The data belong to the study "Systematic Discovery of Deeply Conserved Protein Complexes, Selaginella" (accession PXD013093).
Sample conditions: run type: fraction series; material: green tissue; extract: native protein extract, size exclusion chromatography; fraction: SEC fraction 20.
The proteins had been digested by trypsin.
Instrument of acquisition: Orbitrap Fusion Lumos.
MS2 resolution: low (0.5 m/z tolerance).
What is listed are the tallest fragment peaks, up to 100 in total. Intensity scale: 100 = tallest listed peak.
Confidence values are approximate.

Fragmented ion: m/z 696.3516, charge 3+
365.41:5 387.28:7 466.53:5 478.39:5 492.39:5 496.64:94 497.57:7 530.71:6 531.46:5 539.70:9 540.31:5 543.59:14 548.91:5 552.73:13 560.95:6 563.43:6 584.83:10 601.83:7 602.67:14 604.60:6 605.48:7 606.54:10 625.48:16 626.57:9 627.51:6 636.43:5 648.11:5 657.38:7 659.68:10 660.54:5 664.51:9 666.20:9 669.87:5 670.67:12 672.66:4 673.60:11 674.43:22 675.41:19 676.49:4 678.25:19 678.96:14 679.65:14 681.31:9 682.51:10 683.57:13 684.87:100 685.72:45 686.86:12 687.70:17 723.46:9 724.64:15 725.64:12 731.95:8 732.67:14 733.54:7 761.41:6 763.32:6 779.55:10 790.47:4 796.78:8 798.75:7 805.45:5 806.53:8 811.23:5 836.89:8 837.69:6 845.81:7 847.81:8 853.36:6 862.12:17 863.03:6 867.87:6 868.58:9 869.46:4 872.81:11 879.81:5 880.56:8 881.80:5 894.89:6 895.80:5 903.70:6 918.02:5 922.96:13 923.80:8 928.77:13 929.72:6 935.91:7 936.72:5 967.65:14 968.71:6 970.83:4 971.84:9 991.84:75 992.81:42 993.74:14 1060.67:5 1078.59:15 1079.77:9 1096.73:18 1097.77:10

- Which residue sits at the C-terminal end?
  That is lysine (K).

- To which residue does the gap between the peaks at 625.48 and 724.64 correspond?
  The gap is 99.16, which matches valine (V), residue mass 99.07.

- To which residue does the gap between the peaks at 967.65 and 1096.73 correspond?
  The spacing of 129.08 matches glutamate (E), whose residue mass is 129.04.

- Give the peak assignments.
  y3 = 365.41; y5 = 625.48; y6 = 724.64; y9 = 991.84; y9(2+) = 496.64; y11(2+) = 604.60; y15(2+) = 798.75; y17(2+) = 922.96; b4 = 492.39; b5 = 563.43; b7 = 779.55; b8 = 880.56; b9 = 967.65; b10 = 1096.73; b10(2+) = 548.91; b13(2+) = 682.51; b14(2+) = 731.95; b16(2+) = 862.12; a6 = 664.51; b9 isotope = 968.71; y9 isotope = 992.81; b10 isotope = 1097.77

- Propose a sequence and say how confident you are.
  DQTFAESTSEPGLVFLFAK (0.99)

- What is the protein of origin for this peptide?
  Peptidase A1 domain-containing protein (SELMODRAFT_438819, D8QZN0), residues 171 to 189; it is shared, with other genes numbering 2.

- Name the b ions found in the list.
  b4, b5, b7, b8, b9, b10, b13, b14 and b16.

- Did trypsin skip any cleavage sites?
  It has none.

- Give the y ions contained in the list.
  y3, y5, y6, y9, y11, y15 and y17.